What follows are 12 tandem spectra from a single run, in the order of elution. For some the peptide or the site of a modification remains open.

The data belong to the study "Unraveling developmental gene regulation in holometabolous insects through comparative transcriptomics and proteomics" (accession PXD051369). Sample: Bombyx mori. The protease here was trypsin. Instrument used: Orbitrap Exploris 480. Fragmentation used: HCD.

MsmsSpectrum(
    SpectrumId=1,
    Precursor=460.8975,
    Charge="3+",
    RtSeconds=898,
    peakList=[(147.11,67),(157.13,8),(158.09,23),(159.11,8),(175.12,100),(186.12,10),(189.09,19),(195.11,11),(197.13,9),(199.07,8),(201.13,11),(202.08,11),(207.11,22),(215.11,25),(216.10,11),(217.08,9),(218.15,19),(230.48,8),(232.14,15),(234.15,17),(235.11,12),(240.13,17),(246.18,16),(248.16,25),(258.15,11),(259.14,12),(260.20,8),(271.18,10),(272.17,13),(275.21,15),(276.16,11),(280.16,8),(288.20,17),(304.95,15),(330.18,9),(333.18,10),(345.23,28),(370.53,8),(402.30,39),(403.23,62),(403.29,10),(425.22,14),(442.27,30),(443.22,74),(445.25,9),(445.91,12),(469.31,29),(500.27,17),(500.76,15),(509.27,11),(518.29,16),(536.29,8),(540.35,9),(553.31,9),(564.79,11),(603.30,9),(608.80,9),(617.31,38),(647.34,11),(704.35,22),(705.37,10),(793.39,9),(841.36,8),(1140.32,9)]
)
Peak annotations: 147.11 = y1, 275.21 = y2, 518.29 = y5, 647.34 = y6, 704.35 = y7, 445.25 = y9++, 509.27 = y10++, 617.31 = y12++, 235.11 = b2, 500.27 = y10-H2O++, 500.76 = y10-NH3++, 564.79 = y11-H2O++, 608.80 = y12-NH3++, 207.11 = a2
ID: FSEQGKGEGGEKK 0.99
Bonds covered: 9 of 12
From protein: Protein kinase domain-containing protein (101744568, A0A8R2AMK9)
Residues whose order the peaks leave open: G5-K6, G9-E11

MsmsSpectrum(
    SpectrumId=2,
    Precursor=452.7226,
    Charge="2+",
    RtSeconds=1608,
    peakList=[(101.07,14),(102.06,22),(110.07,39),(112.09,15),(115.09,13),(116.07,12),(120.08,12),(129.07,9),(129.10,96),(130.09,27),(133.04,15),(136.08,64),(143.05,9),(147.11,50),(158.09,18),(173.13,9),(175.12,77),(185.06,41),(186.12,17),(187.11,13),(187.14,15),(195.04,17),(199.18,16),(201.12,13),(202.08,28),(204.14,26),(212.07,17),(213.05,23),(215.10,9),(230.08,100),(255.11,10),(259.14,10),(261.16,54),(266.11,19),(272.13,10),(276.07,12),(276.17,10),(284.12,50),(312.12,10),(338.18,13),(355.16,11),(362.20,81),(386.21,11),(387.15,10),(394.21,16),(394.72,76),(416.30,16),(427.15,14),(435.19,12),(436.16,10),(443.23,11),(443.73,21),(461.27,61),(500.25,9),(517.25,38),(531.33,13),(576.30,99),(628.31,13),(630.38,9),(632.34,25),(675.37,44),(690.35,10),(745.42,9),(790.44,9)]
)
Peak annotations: 147.11 = y1, 204.14 = y2, 261.16 = y3, 362.20 = y4, 461.27 = y5, 576.30 = y6, 675.37 = y7, 230.08 = b2, 129.10 = y1-H2O, 130.09 = y1-NH3, 186.12 = y2-H2O, 187.11 = y2-NH3, 212.07 = b2-H2O, 213.05 = b2-NH3, 312.12 = b3-NH3, 427.15 = b4-NH3, 202.08 = a2, 173.13 = int VT-CO, 201.12 = int VT, 215.10 = int VD
ID: DNVDVTGGK 0.99
Bonds covered: 7 of 8
Residues whose order the peaks leave open: D1-N2

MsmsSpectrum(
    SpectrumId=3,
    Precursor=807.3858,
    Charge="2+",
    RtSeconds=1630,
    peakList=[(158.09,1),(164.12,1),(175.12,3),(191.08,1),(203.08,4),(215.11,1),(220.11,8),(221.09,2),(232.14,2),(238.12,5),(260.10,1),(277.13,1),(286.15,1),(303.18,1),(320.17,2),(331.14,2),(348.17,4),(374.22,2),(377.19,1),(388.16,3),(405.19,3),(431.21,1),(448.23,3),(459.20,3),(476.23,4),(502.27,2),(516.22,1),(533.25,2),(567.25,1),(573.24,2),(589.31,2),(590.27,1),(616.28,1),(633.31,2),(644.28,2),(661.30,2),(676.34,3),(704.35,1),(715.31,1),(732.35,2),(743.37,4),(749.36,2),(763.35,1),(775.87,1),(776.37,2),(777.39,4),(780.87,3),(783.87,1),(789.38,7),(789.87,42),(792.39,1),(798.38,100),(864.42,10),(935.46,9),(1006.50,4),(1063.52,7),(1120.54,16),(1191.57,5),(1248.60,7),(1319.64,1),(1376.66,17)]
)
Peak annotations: nothing assigned
ID: unknown

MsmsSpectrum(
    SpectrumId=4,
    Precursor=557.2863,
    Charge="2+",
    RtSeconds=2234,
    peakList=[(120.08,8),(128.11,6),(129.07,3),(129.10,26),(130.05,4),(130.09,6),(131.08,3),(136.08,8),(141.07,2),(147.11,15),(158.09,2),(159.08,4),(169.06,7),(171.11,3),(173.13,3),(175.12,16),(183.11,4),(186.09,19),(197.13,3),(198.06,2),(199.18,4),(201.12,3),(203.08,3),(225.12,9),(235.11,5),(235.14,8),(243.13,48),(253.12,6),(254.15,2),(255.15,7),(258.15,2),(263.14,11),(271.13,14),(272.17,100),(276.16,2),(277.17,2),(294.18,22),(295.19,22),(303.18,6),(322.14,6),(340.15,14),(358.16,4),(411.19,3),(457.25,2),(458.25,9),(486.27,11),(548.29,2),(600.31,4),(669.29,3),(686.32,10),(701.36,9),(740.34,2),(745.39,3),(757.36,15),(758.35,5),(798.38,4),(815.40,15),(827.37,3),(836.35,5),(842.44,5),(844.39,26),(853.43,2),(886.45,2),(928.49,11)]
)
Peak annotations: 175.12 = y1, 486.27 = y4, 600.31 = y5, 701.36 = y6, 815.40 = y7, 928.49 = y8, 186.09 = b2, 798.38 = y7-NH3, 169.06 = b2-NH3, 158.09 = a2, 548.29 = prec-H2O++
ID: GQINTNPVDR 0.98
Bonds covered: 6 of 9
Residues whose order the peaks leave open: G1-Q2, P7-D9

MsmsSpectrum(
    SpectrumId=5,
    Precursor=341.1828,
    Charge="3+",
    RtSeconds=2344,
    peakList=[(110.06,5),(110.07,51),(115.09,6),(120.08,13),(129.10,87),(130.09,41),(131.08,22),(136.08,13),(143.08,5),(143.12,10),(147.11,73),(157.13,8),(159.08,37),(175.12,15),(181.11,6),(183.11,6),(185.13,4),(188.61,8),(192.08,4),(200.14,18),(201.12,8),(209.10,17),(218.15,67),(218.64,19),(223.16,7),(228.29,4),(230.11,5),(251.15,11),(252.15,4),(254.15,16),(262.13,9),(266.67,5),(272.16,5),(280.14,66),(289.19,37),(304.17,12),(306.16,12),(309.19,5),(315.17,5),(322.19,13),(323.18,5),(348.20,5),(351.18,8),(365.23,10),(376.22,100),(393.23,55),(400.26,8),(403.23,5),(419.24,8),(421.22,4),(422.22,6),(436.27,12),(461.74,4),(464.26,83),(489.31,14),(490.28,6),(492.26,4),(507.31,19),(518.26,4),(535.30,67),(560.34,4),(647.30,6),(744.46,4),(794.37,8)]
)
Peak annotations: 175.12 = y1, 304.17 = y2, 403.23 = y3, 518.26 = y4, 647.30 = y5, 794.37 = y6, 461.74 = y7++, 351.18 = b6-NH3++, 120.08 = imm. F
ID: VKFEDVER 0.90
Bonds covered: 7 of 7
From protein: Juvenile hormone binding protein (101736376, A0A8R2AR89)
Residues whose order the peaks leave open: none
Looks chimeric with: AAHLAALSAAK (3+, m/z 341.87): 143.08 = b2, 147.11 = y1, 218.15 = y2, 280.14 = b3, 289.19 = y3, 376.22 = y4, 393.23 = b4, 464.26 = b5, 489.31 = y5, 535.30 = b6, 560.34 = y6

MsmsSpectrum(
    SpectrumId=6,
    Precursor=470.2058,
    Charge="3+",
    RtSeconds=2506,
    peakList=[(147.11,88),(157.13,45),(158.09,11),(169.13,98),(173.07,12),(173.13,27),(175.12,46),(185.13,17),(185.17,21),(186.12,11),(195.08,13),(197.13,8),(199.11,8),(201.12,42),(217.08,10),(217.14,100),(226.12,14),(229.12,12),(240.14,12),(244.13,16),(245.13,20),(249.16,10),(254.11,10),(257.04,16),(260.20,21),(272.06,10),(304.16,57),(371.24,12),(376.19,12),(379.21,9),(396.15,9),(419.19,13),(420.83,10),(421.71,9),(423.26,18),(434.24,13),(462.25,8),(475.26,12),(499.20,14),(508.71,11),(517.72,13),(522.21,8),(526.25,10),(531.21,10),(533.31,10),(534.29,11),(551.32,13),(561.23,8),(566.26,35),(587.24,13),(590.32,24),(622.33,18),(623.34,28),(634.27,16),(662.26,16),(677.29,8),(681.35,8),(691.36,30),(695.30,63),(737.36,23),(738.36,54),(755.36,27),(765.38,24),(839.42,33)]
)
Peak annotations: nothing assigned
ID: none found

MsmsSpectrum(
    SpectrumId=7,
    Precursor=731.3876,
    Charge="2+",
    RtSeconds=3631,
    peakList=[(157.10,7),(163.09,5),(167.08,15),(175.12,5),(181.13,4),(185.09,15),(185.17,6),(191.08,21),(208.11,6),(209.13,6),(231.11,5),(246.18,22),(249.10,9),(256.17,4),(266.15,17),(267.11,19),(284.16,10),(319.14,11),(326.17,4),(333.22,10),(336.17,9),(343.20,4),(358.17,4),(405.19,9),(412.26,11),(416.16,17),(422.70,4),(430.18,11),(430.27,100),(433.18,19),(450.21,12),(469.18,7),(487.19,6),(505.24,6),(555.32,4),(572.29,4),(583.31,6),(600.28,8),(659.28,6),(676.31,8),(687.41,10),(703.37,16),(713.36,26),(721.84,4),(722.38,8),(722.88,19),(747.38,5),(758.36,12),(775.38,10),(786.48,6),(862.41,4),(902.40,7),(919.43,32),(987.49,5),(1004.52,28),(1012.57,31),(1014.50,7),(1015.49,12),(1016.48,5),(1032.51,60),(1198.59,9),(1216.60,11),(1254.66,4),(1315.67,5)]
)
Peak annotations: nothing assigned
ID: not identified

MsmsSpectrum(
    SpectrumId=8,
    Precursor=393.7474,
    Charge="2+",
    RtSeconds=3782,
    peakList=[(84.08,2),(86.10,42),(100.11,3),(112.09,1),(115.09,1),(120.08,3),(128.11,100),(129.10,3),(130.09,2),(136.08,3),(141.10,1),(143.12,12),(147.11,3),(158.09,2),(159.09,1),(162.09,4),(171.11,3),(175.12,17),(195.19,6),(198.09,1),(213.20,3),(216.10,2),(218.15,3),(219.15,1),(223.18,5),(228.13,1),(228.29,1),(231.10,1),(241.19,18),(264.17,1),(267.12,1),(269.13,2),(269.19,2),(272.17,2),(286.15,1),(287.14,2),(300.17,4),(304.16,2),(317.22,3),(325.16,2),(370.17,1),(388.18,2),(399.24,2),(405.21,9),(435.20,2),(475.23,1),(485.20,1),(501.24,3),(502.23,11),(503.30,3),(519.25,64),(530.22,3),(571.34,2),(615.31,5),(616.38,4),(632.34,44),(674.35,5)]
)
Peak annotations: 147.11 = y1, 218.15 = y2, 317.22 = y3, 503.30 = y4, 616.38 = y5, 171.11 = b2, 129.10 = y1-H2O, 130.09 = y1-NH3, 143.12 = a2, 84.08 = imm. K-NH3, 86.10 = imm. L/I, 159.09 = imm. W
ID: AVIWVAK 0.75; alternatively something unlisted 0.25

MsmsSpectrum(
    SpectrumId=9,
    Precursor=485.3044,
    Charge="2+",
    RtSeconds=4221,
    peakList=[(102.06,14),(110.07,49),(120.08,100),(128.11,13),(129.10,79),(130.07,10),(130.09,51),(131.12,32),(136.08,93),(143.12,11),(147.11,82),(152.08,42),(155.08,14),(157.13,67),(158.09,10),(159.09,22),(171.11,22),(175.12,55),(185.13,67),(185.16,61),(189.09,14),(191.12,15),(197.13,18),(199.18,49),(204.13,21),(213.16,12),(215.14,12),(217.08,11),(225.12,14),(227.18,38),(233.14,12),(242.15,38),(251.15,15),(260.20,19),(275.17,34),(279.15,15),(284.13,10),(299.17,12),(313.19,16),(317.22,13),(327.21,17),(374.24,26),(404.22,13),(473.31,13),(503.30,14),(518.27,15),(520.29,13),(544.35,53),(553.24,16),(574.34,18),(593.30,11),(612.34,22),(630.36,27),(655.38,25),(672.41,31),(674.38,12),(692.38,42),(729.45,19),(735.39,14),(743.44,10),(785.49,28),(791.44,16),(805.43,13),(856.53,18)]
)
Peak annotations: 147.11 = y1, 204.13 = y2, 275.17 = y3, 374.24 = y4, 473.31 = y5, 544.35 = y6, 672.41 = y7, 785.49 = y8, 856.53 = y9, 185.13 = b2, 129.10 = y1-H2O, 130.09 = y1-NH3, 655.38 = y7-NH3, 157.13 = a2, 299.17 = int QAV, 313.19 = int ALQ, 327.21 = int VVAG
ID: LALQAVVAGK 0.90
Bonds covered: 9 of 9
From protein: Peroxisomal membrane protein 11C (101737343, A0A8R1WGF7)
Residues whose order the peaks leave open: none

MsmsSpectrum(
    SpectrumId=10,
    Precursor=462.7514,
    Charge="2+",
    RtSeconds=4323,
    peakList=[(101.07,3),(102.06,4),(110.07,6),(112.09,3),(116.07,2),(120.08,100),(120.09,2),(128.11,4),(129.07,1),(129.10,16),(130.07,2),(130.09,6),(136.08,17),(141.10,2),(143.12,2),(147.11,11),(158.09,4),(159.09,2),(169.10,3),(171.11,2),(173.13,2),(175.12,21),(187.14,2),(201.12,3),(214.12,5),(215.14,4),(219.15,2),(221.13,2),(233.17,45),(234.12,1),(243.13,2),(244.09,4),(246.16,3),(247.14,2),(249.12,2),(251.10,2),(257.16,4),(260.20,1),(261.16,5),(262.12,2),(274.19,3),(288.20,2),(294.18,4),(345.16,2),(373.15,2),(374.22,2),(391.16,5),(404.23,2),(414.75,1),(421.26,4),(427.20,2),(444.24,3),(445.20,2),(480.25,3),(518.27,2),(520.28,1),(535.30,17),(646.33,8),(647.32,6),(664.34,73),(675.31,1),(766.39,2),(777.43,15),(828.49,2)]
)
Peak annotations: 175.12 = y1, 274.19 = y2, 421.26 = y3, 535.30 = y4, 664.34 = y5, 777.43 = y6, 261.16 = b2, 158.09 = y1-NH3, 257.16 = y2-NH3, 404.23 = y3-NH3, 518.27 = y4-NH3, 646.33 = y5-H2O, 233.17 = a2, 215.14 = int IE-CO, 219.15 = int FV-CO, 234.12 = int NF-CO, 243.13 = int IE, 244.09 = int EN, 247.14 = int FV, 262.12 = int NF, 373.15 = int ENF-H2O, 391.16 = int ENF, 102.06 = imm. E, 112.09 = imm. R-NH3, 120.08 = imm. F
ID: FIENFVR 0.98
Bonds covered: 6 of 6
Residues whose order the peaks leave open: none

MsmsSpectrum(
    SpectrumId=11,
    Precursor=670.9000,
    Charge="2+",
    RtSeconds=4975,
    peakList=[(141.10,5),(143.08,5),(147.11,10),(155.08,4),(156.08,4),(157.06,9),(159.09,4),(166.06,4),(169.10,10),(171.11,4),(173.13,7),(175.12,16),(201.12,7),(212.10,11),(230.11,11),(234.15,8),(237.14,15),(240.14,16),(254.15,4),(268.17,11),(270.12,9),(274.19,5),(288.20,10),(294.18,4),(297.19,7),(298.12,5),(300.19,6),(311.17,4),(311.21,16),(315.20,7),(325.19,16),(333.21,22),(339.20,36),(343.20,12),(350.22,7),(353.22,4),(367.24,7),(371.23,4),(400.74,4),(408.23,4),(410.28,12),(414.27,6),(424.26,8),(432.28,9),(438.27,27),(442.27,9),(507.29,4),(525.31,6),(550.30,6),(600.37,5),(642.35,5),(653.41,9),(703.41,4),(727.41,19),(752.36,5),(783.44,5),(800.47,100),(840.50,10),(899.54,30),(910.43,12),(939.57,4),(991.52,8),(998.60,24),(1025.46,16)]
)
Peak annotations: 175.12 = y1, 274.19 = y2, 703.41 = y7, 800.47 = y8, 400.74 = y8++, 899.54 = y9, 998.60 = y10, 143.08 = b2, 230.11 = b3, 343.20 = b4, 442.27 = b5, 783.44 = y8-NH3, 212.10 = b3-H2O, 325.19 = b4-H2O, 424.26 = b5-H2O, 315.20 = a4, 414.27 = a5, 254.15 = int VPG, 300.19 = int SIV, 353.22 = int VVPG, 371.23 = int ASIV
ID: AASIVVPGTGTLVR 0.99
Bonds covered: 8 of 13
From protein: 4-nitrophenylphosphatase (A0A8R1WQR9)
Residues whose order the peaks leave open: G8-L12

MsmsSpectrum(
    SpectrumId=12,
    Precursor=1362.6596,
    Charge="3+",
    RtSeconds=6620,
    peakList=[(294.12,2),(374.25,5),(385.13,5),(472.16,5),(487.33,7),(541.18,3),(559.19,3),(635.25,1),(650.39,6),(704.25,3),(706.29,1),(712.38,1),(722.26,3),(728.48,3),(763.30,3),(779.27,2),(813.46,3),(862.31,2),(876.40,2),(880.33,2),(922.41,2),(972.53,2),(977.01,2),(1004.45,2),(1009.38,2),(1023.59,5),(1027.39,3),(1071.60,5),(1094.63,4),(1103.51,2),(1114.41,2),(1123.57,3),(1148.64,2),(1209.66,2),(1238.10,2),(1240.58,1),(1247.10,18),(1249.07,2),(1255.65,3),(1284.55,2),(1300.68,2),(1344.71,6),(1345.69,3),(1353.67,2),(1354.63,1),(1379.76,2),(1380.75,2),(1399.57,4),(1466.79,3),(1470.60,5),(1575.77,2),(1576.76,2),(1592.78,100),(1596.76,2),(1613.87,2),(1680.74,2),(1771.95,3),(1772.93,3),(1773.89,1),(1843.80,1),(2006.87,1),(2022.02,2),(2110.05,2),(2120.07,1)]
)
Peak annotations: nothing assigned
ID: no confident match